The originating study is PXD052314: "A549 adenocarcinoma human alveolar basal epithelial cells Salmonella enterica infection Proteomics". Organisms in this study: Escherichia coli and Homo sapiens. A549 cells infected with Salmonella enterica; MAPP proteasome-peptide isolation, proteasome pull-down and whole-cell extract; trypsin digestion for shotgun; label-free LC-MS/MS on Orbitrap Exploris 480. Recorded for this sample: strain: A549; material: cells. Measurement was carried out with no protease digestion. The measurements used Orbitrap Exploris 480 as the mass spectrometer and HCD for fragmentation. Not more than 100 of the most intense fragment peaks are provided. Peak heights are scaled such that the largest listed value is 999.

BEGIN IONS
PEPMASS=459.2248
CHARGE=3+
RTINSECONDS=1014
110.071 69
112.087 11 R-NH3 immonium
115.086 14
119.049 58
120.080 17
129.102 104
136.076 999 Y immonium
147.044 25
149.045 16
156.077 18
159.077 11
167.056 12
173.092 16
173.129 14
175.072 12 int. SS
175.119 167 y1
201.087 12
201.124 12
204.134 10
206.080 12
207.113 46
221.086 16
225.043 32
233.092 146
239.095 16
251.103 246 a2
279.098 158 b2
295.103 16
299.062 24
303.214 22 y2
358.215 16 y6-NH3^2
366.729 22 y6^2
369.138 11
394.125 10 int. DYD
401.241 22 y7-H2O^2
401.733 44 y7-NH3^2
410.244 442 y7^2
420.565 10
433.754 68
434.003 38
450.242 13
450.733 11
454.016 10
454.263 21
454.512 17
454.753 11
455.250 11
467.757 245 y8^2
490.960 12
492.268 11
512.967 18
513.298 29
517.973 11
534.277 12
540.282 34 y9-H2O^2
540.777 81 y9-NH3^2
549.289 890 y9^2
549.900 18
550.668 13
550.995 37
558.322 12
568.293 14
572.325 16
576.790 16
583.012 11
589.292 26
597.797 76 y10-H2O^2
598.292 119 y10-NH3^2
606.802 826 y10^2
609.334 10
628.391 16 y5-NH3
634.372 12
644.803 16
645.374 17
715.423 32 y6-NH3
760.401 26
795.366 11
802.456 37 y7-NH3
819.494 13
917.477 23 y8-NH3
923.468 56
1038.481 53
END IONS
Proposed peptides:
* YDYDSSSVRKR 0.99
PTMs: none
Calculated monoisotopic mass: 1374.6528 Da
Matched intensity: 76%
Protein: Protein Niban 2 (NIBAN2, Q96TA1)
Species: Homo sapiens
Stretches of unproven order: S6-R9